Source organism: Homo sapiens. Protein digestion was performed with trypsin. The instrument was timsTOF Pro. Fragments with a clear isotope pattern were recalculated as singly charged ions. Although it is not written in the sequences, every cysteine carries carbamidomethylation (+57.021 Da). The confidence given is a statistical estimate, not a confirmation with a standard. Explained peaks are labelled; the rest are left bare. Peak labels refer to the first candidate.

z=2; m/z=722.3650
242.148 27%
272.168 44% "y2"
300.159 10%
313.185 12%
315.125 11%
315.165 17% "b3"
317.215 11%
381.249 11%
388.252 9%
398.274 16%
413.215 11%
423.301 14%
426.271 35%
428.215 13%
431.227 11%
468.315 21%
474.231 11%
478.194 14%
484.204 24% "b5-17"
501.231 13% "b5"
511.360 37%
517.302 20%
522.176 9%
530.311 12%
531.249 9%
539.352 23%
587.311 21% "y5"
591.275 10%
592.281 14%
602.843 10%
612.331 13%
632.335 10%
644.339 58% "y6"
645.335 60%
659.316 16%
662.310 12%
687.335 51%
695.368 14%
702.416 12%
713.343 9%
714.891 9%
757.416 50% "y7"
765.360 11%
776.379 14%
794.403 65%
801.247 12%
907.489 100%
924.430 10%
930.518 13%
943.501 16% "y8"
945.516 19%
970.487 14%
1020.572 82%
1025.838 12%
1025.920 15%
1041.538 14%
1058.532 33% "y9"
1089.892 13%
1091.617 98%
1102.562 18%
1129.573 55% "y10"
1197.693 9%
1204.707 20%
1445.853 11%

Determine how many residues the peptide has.
13 residues in total.

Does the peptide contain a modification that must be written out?
No.

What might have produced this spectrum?
SNLADWLGSLDPR, probability 99%

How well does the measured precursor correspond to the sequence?
The calculated m/z comes out at 722.3650, for an error of 0.0 ppm.

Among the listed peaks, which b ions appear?
b3 and b5.